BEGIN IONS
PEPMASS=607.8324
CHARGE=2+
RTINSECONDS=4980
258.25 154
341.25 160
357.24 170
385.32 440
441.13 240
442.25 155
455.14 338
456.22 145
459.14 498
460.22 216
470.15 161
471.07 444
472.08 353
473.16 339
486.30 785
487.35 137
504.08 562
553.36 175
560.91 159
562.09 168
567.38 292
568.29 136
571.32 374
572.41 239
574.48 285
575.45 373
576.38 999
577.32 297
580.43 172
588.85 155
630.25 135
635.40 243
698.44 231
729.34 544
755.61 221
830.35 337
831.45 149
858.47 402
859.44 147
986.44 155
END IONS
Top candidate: DAAVC(cam)LVTPLR
Estimated confidence: almost certain
Other contenders: none found
Mods: carbamidomethylation on C5; Formula: C52H91N15O16S; Monoisotopic mass: 1213.6489 Da; Precursor error: +1.1 ppm; Bonds covered: 5 of 10; Protein match: BcDNA.GH08860 (Tps1, Q9Y119); Protein positions: 396-406; Organism: Drosophila melanogaster
Peak annotations: 357.24 b4 | 385.32 y3 | 486.30 y4 | 487.35 y4 isotope | 567.38 y5-H2O | 630.25 b6 | 698.44 y6 | 729.34 b7 | 830.35 b8 | 831.45 b8 isotope | 858.47 y7 | 859.44 y7 isotope

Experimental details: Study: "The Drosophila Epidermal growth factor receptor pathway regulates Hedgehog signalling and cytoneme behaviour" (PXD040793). The material is from Drosophila melanogaster. Recorded for this sample: material: whole larvae; genotype: act-Gal4, Gal80ts > UAS-Ihog-RFP; treatment: RFP-Trap pull-down of Ihog-RFP; time: 18 h transgene expression; extract: RFP-Trap immunoprecipitate. The protease used was trypsin. The mass spectrometer used was LTQ Orbitrap Velos, with CID as the fragmentation method. Fragment masses are of low resolution, good to about 0.5 m/z.